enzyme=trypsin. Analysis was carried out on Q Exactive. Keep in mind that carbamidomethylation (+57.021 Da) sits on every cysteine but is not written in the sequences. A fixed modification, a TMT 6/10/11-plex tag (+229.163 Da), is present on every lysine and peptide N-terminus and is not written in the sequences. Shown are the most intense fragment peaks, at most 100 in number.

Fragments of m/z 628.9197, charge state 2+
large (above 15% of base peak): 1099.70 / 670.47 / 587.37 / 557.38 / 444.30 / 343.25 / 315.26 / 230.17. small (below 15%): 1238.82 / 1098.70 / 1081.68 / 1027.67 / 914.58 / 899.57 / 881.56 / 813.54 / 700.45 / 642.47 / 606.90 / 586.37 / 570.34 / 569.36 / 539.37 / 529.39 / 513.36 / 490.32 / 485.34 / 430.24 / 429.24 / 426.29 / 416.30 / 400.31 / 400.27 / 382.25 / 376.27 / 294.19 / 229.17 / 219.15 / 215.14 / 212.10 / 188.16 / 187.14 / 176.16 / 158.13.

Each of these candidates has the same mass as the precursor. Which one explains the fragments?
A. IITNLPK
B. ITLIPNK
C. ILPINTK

ITLIPNK, option B. Matched b and y ions stand at 6 for A, 11 for B and 4 for C.

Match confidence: 99%
Marked peaks: 187.14 (int. TL-CO); 212.10 (int. PN); 215.14 (int. TL); 230.17 (intact tag); 315.26 (a1); 343.25 (b1); 376.27 (y1); 416.30 (a2); 426.29 (b2-H2O); 444.30 (b2); 490.32 (y2); 529.39 (a3); 539.37 (b3-H2O); 557.38 (b3); 569.36 (y3-H2O); 570.34 (y3-NH3); 587.37 (y3); 642.47 (a4); 670.47 (b4); 700.45 (y4); 813.54 (y5); 881.56 (b6); 914.58 (y6)